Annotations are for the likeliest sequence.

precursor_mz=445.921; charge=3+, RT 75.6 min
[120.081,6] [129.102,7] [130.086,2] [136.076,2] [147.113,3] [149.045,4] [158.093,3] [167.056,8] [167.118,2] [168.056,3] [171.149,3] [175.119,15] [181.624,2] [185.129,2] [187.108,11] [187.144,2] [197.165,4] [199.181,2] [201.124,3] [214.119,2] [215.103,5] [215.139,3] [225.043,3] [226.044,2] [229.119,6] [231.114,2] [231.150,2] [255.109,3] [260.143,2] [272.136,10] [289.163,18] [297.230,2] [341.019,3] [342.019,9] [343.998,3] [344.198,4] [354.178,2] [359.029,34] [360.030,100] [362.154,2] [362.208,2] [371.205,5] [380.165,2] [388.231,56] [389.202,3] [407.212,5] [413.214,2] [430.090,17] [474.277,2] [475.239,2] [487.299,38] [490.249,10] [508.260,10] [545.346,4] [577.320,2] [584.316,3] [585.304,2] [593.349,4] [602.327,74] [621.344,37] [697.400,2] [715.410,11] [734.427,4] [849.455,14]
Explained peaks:
120.081: immonium F
158.093: y1-NH3
175.119: y1
187.108: internal-DV-CO
187.144: internal-TL-CO
201.124: internal-LD-CO
214.119: internal-VN
215.103: internal-DV
215.139: internal-TL
229.119: internal-LD
260.143: b2
272.136: y2-NH3
289.163: y2
344.198: internal-FTL-H2O
362.154: internal-MFT-H2O
362.208: internal-FTL
371.205: y3-NH3
380.165: internal-MFT
388.231: y3
389.202: b3-H2O
407.212: b3
487.299: y4
490.249: b4-H2O
508.260: b4
584.316: y5-H2O
585.304: y5-NH3
593.349: a5
602.327: y5
621.344: b5
697.400: y6-H2O
715.410: y6
734.427: b6
849.455: b7
Best hit: KMFTLLDVVNR 0.99
Mods: none | Formula: C60H102N16O16S | Calculated monoisotopic mass: 1334.7380 Da | Intensity explained: 61% | Backbone bonds with an ion: 9 of 10 | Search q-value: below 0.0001 | Observed mass: 1334.741 Da

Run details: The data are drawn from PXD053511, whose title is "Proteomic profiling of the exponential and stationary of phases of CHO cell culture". Source organism: Cricetulus griseus. Sample conditions: strain: CHO-K1GS (non-antibody producing); material: cell pellet; medium: CD FortiCHO with 4 mM L-glutamine; treatment: cycloheximide before harvest; dose: 100 µg/ml for 5 min; time: 96 h (exponential phase). Digestion of the proteins employed trypsin. Fragment spectra were generated by HCD and measured on Orbitrap Eclipse.